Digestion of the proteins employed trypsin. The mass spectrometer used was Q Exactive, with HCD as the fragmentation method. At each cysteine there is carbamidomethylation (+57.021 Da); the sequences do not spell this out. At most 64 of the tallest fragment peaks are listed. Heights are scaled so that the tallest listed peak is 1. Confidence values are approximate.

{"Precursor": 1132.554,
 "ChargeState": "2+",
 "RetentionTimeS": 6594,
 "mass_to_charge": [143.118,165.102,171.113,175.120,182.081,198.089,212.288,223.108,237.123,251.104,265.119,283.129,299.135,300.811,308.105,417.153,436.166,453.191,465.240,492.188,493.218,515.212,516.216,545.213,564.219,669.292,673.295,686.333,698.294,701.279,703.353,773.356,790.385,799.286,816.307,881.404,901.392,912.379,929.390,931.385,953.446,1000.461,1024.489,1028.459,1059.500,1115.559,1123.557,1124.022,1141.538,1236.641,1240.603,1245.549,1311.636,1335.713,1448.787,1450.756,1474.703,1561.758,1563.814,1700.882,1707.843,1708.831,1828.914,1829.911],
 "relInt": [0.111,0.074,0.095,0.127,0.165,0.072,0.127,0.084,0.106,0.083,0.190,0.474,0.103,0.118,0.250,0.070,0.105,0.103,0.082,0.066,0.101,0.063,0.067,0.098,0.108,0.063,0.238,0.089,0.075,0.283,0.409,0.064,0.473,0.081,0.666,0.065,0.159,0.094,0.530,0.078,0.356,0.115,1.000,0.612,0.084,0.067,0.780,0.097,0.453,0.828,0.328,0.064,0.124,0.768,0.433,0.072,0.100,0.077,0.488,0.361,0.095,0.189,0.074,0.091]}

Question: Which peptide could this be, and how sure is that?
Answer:
* FCQQHDIVIVAYSPLGTCR - 99%

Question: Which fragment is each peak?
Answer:
  175.120 y1 +R
  493.218 y4 +GTC
  703.353 y6 +PL
  790.385 y7 +S
  953.446 y8 +Y
  1024.489 y9 +A
  1123.557 y10 +V
  1236.641 y11 +I
  1335.713 y12 +V
  1448.787 y13 +I
  1563.814 y14 +D
  1700.882 y15 +H
  308.105 b2 +FC
  436.166 b3 +Q
  564.219 b4 +Q
  701.279 b5 +H
  816.307 b6 +D
  929.390 b7 +I
  1028.459 b8 +V
  1141.538 b9 +I
  1240.603 b10 +V
  1311.636 b11 +A
  1474.703 b12 +Y
  1561.758 b13 +S
  1828.914 b16 +PLG
  686.333 y6-NH3
  773.356 y7-NH3
  799.286 b6-NH3
  912.379 b7-NH3
  901.392 a7
  1000.461 a8
  1124.022 precursor-NH3^2
  143.118 internal VA-CO
  171.113 internal VA
  417.153 internal CQQ
  1829.911 b16 M+1

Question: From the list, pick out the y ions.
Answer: y1, y4, y6, y7, y8, y9, y10, y11, y12, y13, y14 and y15.

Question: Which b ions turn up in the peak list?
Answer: b2, b3, b4, b5, b6, b7, b8, b9, b10, b11, b12, b13 and b16.

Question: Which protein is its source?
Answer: RCG27878 (Akr1d1, A6IEQ7), residues 207 to 225.

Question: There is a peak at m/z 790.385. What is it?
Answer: The peak at m/z 790.385 belongs to y7, i.e. the last 7 residues (SPLGTCR), charge 1+.